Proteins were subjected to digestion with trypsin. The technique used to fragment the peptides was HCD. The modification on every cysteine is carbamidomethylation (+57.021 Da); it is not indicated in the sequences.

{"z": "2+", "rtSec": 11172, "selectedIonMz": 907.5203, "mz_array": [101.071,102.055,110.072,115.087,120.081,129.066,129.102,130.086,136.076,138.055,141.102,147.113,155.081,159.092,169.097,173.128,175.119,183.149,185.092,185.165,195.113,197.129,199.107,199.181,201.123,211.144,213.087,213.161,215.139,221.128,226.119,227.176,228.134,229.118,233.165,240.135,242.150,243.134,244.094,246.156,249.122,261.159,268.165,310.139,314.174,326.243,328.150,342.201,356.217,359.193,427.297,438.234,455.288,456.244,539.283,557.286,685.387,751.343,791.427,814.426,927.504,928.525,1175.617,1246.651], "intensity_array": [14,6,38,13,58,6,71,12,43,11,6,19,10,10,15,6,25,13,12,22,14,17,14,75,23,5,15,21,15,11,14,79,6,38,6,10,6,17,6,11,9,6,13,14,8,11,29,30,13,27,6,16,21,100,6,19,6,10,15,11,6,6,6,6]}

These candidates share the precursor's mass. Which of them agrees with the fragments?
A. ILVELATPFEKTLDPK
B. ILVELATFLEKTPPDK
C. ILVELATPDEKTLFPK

Answer: B, ILVELATFLEKTPPDK.

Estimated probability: 99%
Fragment ions:
456.24 y4
227.18 b2
199.18 a2
129.10 y1-H2O
120.08 immonium F
342.20 int LVE
359.19 y3
455.29 b4
557.29 y5
147.11 y1
438.23 y4-H2O
310.14 int PPD
130.09 y1-NH3
326.24 b3
814.43 y7
102.06 immonium E
685.39 y6
539.28 y5-H2O
1246.65 y11
927.50 y8
1175.62 y10